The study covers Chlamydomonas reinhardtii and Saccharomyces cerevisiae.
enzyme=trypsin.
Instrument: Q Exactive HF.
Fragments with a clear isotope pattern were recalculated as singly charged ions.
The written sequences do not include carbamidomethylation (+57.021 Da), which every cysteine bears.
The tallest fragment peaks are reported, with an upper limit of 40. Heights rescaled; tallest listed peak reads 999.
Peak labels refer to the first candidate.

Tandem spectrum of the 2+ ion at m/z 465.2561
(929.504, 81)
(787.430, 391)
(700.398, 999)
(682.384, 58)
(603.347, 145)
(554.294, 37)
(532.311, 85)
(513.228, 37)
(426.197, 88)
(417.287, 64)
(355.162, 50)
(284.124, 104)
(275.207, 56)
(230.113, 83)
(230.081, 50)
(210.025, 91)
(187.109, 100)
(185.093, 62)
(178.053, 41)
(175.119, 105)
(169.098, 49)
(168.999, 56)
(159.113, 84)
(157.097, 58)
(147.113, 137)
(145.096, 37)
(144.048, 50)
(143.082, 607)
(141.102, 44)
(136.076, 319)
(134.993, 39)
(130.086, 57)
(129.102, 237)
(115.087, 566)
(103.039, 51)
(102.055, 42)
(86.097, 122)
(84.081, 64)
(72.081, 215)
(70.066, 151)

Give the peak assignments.
* 700.398 = y_7
* 143.082 = b_1
* 115.087 = a_1
* 787.430 = y_8
* 129.102 = y_1-H2O
* 72.081 = immonium V
* 70.066 = immonium P
* 603.347 = y_6
* 147.113 = y_1
* 284.124 = internal-PAD
* 426.197 = internal-PADAA
* 532.311 = y_5
* 230.113 = b_2
* 929.504 = parent
* 84.081 = immonium K-NH3
* 185.093 = internal-SP
* 157.097 = internal-SP-CO
* 682.384 = y_7-H2O
* 130.086 = y_1-NH3
* 275.207 = y_2
* 355.162 = internal-PADA
* 169.098 = internal-PA
* 141.102 = internal-PA-CO
* 554.294 = internal-PADAAK
* 513.228 = b_5

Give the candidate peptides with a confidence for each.
1) (carb)-VSPADAAKK (confidence 0.85)